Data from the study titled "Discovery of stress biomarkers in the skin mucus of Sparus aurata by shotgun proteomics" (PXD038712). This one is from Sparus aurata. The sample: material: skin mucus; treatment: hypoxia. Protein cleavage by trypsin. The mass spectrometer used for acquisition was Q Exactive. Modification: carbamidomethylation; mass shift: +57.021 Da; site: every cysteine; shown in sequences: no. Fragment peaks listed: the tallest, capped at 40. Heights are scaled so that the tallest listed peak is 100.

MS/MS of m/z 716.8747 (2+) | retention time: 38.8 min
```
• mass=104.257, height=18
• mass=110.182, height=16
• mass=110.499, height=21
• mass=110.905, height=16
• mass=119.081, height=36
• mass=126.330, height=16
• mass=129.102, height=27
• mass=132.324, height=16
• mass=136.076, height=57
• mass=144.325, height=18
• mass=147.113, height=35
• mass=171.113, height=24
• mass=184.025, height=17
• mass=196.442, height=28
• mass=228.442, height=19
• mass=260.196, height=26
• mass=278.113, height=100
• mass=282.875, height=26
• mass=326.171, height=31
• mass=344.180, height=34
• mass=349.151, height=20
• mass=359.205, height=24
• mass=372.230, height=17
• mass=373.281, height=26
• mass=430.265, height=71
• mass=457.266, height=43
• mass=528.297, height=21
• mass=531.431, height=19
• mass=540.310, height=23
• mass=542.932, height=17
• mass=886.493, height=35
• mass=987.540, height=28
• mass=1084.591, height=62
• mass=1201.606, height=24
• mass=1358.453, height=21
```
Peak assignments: 278.113 [b2] | 430.265 [y4] | 1084.591 [y10] | 136.076 [immonium Y] | 886.493 [y8] | 147.113 [y1] | 987.540 [y9] | 129.102 [y1-H2O] | 540.310 [y5-H2O] | 349.151 [b3]
Putative peptide: YNAPTSQIQPSVK, secure
Formula: C63H101N17O21 | Precursor error: -0.7 ppm | Cleavages seen: 6 of 12 | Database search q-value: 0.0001 | Species: Sparus aurata | Residues whose order the peaks leave open: Y1-N2, S6-Q9, P10-V12